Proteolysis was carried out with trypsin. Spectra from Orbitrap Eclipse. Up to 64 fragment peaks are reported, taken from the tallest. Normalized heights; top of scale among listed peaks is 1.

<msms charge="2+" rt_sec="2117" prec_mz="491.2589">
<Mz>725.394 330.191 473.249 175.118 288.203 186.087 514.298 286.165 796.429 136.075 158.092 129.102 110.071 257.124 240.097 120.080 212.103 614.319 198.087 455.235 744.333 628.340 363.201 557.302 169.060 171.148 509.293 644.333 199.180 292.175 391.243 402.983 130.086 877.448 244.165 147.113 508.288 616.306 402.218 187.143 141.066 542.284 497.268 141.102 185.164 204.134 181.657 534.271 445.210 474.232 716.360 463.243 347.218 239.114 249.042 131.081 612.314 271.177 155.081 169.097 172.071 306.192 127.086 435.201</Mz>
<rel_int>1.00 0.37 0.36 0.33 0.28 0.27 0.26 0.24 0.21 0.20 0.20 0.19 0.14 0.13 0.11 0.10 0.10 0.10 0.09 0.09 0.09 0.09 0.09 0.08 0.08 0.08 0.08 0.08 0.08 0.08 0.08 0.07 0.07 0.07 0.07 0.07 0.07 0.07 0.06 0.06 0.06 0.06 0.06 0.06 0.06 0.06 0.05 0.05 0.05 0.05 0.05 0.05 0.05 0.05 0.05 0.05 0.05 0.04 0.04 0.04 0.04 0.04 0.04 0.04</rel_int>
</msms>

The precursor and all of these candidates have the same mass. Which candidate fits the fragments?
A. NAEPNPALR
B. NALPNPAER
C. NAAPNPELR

NAAPNPELR, labeled C. Matched b and y ions per candidate: 4 for A, 3 for B and 9 for C.

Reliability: 99%
Peak annotations: int. AP-CO = 141.10 | a2 = 158.09 | b2-NH3 = 169.06 | int. AP = 169.10 | y1 = 175.12 | b2 = 186.09 | int. PN = 212.10 | b3-H2O = 239.11 | b3-NH3 = 240.10 | b3 = 257.12 | y2-NH3 = 271.18 | y2 = 288.20 | y6(2+) = 363.20 | y4-NH3 = 497.27 | y4 = 514.30 | y5 = 628.34 | y6 = 725.39 | y7 = 796.43